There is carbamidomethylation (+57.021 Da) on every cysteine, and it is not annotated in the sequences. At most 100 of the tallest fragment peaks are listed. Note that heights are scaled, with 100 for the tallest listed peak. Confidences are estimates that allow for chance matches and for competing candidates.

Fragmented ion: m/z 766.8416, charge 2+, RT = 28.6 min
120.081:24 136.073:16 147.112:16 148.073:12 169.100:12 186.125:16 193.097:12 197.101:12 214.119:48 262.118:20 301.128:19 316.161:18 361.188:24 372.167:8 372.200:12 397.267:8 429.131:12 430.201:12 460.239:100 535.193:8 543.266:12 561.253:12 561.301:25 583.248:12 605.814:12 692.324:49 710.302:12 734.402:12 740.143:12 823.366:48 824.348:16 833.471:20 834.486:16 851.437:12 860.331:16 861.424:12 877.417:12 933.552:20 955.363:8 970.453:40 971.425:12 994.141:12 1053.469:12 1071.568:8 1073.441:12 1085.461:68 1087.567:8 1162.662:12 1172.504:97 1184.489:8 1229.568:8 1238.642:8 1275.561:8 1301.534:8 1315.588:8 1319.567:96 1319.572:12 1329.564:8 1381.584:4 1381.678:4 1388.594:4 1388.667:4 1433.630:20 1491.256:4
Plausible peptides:
  VNFSDFMMTPSEK (0.99)
Mods: none
Precursor mass error: -0.0 ppm
Share of listed intensity explained: 58%
Bonds covered: 9 of 12
Order taken from the database: M8-T9, P10-E12
Peak assignments: y1 at 147.112, y4 at 460.239, y6 at 692.324, y7 at 823.366, y8 at 970.453, y9 at 1085.461, y10 at 1172.504, y11 at 1319.567, y12 at 1433.630, b2 at 214.119, b3 at 361.188, b6 at 710.302, b9 at 1073.441, y11-H2O at 1301.534, b4-H2O at 430.201, b8-NH3 at 955.363, a2 at 186.125, int. NF at 262.118, immonium F at 120.081

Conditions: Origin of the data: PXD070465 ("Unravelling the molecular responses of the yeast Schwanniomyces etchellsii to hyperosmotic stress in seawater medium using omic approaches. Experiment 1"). Sample conditions: organism: Schwanniomyces etchellsii; strain: CECT 11406; material: yeast cells. Proteins were proteolysed with trypsin. The mass spectrometer was TripleTOF 6600+.